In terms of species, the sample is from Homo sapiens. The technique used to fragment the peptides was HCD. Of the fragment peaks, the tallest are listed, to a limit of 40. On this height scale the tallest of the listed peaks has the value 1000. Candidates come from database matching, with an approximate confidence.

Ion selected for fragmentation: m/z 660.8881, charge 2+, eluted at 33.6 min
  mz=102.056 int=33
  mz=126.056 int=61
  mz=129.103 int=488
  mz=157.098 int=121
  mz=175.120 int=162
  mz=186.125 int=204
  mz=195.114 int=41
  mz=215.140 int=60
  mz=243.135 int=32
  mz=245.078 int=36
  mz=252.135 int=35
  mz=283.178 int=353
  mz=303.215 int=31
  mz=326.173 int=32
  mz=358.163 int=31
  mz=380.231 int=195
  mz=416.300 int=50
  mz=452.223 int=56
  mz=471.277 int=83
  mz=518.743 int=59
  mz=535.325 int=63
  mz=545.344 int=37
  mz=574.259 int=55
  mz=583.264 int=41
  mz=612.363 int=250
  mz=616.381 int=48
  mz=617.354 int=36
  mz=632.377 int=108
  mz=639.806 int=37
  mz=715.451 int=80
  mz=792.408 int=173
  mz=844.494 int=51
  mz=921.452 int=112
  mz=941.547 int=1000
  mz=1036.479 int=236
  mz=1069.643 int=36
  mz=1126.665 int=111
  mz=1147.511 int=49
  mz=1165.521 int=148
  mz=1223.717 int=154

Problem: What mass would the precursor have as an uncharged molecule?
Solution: 1319.762 Da [(m/z − 1.00728) × 2].

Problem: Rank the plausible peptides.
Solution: PPGKPEVINITR (prob. 99%)

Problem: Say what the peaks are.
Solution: 102.06 = immonium E, 175.12 = y1, 186.13 = internal GK, 195.11 = b2, 215.14 = internal IT, 252.14 = b3, 283.18 = internal PGK, 326.17 = internal PEV, 380.23 = b4, 471.28 = y8++, 535.33 = y9++, 612.36 = y11++, 616.38 = y5, 715.45 = y6, 844.49 = y7, 941.55 = y8, 1069.64 = y9, 1126.67 = y10, 1223.72 = y11

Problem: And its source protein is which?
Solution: Titin (TTN, Q8WZ42), residues 21203 to 21214.